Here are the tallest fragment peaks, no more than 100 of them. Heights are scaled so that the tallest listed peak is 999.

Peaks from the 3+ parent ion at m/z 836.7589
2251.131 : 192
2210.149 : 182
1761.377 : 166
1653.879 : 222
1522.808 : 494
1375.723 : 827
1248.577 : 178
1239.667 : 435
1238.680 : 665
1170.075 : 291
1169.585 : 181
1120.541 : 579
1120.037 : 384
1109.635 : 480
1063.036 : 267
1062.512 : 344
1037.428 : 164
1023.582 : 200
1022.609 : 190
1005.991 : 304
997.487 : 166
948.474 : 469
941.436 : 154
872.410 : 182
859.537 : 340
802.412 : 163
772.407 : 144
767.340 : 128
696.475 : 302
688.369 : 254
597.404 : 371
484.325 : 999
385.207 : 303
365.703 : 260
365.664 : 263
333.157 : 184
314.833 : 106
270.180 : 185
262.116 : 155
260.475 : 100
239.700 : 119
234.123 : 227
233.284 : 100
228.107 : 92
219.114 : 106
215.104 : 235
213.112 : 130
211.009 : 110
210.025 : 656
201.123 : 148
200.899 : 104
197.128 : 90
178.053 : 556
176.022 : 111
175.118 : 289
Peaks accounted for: 175.118 (y1 +R), 484.325 (y4 +PVI), 597.404 (y5 +L), 696.475 (y6 +V), 859.537 (y7 +Y), 1022.609 (y8 +Y), 1109.635 (y9 +S), 1238.680 (y10 +E), 1375.723 (y11 +H), 688.369 (y11++), 1522.808 (y12 +F), 948.474 (y16++), 1005.991 (y17++ +D), 1062.512 (y18++ +I), 1120.037 (y19++ +D), 1169.585 (y20++ +V), 270.180 (b3 +AVV), 385.207 (b4 +D), 997.487 (y17-NH3++), 197.128 (internal PV), 215.104 (internal VD), 1120.541 (y19++ isotope)
Peptide call: AVVDIDGNAMFHESYYVLPVIR
Confidence: 99%
Mods: none
Molecular formula: C115H174N28O33S
Calculated monoisotopic mass: 2507.2519 Da
Matched intensity: 56%
Bond coverage: 15 of 21
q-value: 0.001
Measured neutral mass: 2507.255 Da
Cleavage: one end was not made by the enzyme
Order not fixed by the main ion series: A1-V2, G7-M10, P19-I21

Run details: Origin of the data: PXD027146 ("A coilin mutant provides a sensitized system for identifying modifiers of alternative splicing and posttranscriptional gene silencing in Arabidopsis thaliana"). The sample was prepared from Arabidopsis thaliana. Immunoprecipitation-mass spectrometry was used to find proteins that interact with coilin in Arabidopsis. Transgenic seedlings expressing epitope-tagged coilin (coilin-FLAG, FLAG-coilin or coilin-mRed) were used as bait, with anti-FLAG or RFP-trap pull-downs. Sample conditions: strain: Col-0; material: seedlings; time: 2 weeks old. Protease used: trypsin. MS/MS on Q Exactive, fragmentation by HCD.